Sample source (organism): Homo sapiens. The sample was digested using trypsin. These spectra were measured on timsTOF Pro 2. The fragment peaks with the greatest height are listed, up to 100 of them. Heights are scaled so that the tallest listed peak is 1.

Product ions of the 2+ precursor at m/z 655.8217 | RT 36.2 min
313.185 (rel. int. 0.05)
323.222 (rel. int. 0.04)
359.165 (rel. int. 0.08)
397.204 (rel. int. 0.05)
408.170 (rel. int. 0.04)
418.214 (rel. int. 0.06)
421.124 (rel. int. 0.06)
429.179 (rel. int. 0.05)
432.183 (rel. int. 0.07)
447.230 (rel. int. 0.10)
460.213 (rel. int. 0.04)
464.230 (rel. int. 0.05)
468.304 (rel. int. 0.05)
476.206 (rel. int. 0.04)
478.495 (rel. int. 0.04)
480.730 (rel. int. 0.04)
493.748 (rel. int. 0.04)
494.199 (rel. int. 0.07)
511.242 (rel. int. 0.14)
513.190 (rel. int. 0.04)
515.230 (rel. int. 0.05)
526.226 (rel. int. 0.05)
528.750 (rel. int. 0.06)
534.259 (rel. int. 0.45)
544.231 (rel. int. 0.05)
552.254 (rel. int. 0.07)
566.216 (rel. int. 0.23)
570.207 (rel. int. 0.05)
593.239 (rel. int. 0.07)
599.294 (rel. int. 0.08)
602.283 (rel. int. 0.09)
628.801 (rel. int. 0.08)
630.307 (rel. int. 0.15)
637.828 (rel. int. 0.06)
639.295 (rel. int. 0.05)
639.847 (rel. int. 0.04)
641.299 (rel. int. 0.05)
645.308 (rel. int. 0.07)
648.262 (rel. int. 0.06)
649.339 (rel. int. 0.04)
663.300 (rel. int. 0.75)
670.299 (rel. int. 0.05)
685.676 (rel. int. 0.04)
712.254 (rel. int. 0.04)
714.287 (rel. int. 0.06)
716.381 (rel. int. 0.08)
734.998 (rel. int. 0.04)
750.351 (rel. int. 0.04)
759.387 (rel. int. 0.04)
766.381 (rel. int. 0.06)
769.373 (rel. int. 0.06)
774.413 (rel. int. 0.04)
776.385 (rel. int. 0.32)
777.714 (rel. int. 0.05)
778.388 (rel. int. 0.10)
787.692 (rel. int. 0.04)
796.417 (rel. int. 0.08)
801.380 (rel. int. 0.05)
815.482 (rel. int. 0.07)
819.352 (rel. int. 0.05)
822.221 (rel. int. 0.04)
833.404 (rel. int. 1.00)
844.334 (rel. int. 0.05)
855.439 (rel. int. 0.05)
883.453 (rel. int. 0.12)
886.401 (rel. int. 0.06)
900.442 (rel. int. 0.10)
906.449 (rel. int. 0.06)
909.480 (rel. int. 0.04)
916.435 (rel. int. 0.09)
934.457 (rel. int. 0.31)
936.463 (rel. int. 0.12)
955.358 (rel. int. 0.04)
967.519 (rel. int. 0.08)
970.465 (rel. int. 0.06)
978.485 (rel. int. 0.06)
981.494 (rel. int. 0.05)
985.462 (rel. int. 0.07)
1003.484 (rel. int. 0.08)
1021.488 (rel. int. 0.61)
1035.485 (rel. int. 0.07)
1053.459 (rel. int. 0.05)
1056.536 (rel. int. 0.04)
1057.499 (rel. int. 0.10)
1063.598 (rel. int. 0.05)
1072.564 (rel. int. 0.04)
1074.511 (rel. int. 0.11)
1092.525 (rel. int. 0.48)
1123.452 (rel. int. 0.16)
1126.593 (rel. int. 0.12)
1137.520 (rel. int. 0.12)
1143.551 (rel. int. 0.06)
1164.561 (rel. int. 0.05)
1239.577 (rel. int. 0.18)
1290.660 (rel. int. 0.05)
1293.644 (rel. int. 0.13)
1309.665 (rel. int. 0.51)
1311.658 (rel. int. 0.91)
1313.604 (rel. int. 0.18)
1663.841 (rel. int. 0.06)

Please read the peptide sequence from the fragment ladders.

For the precursor at m/z 655.8217 in charge state 2+, the neutral mass is 1309.629 Da.

y series, read from the C-terminus, beginning at water plus a proton (19.018):
y 447.230: +428.212 = an unassigned stretch
y 534.259: +87.029 = S
y 663.300: +129.041 = E
y 776.385: +113.085 = L/I
y 833.404: +57.019 = G
y 934.457: +101.053 = T
y 1021.488: +87.031 = S
y 1092.525: +71.037 = A
y 1239.577: +147.052 = F
Remaining mass between the last y ion and MH+: 71.06 = A

Sequence with mass gaps: AFASTGLES[gap 428.212]. Mass does not tell L from I, so L stands for either.

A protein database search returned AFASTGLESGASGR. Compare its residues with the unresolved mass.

Gap 428.212 -> GASGR (428.213)
Calculated mass 1309.626 Da; observed 1309.629 Da.

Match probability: 99%
Identified fragments: 359.165 is b4-H2O, 447.230 is y5, 460.213 is b5-H2O, 511.242 is y11²⁺, 534.259 is y6, 663.300 is y7, 776.385 is y8, 833.404 is y9, 916.435 is y10-H2O, 934.457 is y10, 1003.484 is y11-H2O, 1021.488 is y11, 1074.511 is y12-H2O, 1092.525 is y12, 1239.577 is y13